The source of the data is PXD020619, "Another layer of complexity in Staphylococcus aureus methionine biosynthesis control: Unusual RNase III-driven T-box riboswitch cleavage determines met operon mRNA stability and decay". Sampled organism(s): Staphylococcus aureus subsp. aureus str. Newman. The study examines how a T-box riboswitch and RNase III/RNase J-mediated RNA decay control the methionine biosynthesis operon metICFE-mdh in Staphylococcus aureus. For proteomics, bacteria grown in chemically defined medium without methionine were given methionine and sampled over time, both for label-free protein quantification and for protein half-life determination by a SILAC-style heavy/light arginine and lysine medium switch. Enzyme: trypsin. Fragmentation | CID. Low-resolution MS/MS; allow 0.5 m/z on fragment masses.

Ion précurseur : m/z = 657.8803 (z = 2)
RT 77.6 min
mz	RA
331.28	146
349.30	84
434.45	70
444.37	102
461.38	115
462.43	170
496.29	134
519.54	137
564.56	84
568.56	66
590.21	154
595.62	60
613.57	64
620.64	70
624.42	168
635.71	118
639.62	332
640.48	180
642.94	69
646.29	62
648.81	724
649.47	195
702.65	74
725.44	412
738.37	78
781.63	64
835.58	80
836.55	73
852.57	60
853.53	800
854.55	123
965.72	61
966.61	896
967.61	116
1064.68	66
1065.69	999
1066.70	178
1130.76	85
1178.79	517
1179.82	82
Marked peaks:
ion	m/z
y3 +FER[Label:13C(6)15N(4)]	461.38
y4 +Y	624.42
y5 +T	725.44
y6 +Q	853.53
y7 +I	966.61
y8 +V	1065.69
y9 +L	1178.79
y9++	590.21
b3 +K[Label:13C(6)15N(2)]LV	349.30
b4 +I	462.43
b9	1130.76
y6-H2O	835.58
b3-H2O	331.28
a4	434.45
y3-NH3 or b4-H2O	444.37
precursor-H2O++	648.81
y7 iso1	967.61
y8 iso1	1066.70
y9 iso1	1179.82
Sequences that fit:
1. K[Label:13C(6)15N(2)]LVIQTYFER[Label:13C(6)15N(4)]	confident, 99%
Modifications: a heavy SILAC label on K1 and a heavy SILAC label on R10; Chemical formula: C49[13C]12H97N9[15N]6O16; Calculated mass: 1313.7462 Da; Share of listed intensity explained: 73%; From protein: 5-methyltetrahydropteroyltriglutamate--homocysteine methyltransferase (metE, A6QE38); Protein positions: 232-241; Organism: Staphylococcus aureus